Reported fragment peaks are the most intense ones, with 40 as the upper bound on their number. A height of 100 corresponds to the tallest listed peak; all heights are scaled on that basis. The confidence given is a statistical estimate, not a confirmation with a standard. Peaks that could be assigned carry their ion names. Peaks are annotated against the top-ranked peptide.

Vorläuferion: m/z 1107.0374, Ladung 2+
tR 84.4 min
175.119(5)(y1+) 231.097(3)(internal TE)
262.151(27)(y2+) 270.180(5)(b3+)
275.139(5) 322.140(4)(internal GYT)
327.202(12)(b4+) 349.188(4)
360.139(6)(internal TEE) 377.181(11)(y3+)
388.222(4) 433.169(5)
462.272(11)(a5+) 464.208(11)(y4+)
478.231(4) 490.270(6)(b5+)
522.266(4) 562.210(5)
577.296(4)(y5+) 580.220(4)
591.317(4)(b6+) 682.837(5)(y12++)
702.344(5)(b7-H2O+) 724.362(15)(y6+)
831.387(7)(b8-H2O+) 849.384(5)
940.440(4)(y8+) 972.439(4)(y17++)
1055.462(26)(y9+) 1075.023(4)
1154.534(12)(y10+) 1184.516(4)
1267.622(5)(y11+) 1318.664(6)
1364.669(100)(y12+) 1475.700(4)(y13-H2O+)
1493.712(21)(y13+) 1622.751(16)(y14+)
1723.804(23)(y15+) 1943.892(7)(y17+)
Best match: GVIGYTEEPLVS(fo)TDFISDSR
Match probability: 90%
Modified residues: formylation on S12 | Calculated monoisotopic mass: 2212.0536 Da | Cleavages seen: 16 of 19 | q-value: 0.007 | Protein: Glyceraldehyde-3-phosphate dehydrogenase (GAP, D7FSU9) | Protein's organism: Ectocarpus siliculosus | Measured neutral mass: 2212.060 Da | Stretches of unproven order: G1-I3, T13-D14

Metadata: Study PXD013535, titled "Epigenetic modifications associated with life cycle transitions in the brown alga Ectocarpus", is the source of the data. Sample source (organism): Ectocarpus siliculosus. Experimental condition: strain: Ec32; material: histones from isolated nuclei; extract: acid-extracted histones, SDS-PAGE gel band, protease digest. enzyme=trypsin. The mass spectrometer used was Q Exactive HF-X, with HCD as the fragmentation method.